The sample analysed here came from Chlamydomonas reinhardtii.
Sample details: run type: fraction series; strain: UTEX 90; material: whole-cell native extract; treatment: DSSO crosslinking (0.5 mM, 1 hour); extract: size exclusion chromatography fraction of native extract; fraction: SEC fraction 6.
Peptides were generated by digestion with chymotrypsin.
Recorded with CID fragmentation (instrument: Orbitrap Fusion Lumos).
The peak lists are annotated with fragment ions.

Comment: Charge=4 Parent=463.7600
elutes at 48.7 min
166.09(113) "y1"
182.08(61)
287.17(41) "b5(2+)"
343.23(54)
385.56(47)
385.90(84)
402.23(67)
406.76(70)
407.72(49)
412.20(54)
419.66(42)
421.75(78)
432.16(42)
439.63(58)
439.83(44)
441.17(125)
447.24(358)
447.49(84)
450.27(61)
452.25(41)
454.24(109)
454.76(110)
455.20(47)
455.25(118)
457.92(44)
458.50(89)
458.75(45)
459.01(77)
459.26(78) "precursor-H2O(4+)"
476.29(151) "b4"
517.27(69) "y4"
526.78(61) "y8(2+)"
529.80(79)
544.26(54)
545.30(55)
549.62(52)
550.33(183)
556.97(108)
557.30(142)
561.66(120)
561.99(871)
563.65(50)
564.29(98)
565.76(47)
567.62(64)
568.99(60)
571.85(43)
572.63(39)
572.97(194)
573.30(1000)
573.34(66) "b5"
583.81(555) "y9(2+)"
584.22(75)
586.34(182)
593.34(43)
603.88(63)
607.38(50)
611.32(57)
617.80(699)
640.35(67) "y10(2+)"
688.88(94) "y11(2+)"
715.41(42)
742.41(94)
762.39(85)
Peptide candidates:
1) KAIYPLNLHERTHLF - 90%
Modifications: none
Molecular formula: C87H134N24O21
Theoretical neutral mass: 1851.0155 Da
Mass error: -2.5 ppm
Protein match: Eukaryotic translation initiation factor 3 subunit L (CHLRE_17g697450v5, A0A2K3CNQ0)
Taxon: Chlamydomonas reinhardtii
Neutral mass: 1851.011 Da